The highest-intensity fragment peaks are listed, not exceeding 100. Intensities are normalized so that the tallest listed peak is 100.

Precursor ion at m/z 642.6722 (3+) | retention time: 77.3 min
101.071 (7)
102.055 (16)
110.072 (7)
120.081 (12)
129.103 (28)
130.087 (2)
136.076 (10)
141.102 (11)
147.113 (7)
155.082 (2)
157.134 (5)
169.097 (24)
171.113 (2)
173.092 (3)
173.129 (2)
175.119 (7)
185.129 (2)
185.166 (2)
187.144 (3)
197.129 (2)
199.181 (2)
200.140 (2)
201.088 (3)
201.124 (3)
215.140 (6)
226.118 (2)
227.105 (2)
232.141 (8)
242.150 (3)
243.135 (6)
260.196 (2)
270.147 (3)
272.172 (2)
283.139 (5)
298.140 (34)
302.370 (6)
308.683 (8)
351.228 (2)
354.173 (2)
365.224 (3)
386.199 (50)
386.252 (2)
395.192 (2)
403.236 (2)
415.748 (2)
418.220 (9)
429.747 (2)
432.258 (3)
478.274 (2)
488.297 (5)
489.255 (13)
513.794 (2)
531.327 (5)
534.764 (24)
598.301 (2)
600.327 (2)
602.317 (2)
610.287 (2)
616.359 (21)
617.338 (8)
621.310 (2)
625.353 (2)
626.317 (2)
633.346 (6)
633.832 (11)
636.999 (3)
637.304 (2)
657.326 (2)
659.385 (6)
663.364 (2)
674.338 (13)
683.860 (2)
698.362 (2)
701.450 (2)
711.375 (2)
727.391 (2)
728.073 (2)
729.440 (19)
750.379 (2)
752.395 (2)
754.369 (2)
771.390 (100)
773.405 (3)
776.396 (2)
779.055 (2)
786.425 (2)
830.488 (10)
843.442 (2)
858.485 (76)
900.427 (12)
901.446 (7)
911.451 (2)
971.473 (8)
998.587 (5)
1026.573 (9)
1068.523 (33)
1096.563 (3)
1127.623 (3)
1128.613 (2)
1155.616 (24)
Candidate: FRAIQLEPAEPGQAWGR (99%)
Modifications: none; Precursor mass error: +2.1 ppm; Explained intensity: 76%; Bonds covered: 13 of 16; Source protein: Mitogen-activated protein kinase kinase kinase 11 (MAP3K11, Q16584); Species: Homo sapiens
Peak annotations:
ion	m/z
y1	175.119
y2	232.141
y3	418.220
y4	489.255
y6	674.338
y7	771.390
y7²⁺	386.199
y8	900.427
y9	971.473
y10	1068.523
y10²⁺	534.764
y14²⁺	776.396
b4	488.297
b5	616.359
b5²⁺	308.683
b6	729.440
b6²⁺	365.224
b7	858.485
b7²⁺	429.747
b8²⁺	478.274
b9	1026.573
b9²⁺	513.794
b10	1155.616
y7-NH3	754.369
a6	701.450
a7	830.488
a10	1127.623
precursor-NH3³⁺	636.999
int PA-CO	141.102
int PG	155.082
int AI-CO	157.134
int PA	169.097
int AE-CO	173.092
int AI	185.129
int AE	201.088
int LE-CO	215.140
int EP	227.105
int IQ	242.150
int LE	243.135
int PGQ	283.139
int EPA	298.140
int PAEP	395.192
Q immonium	101.071
E immonium	102.055
F immonium	120.081

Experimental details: The specimen is from Homo sapiens. Peptides were produced with trypsin as the protease. Fragmentation type: HCD.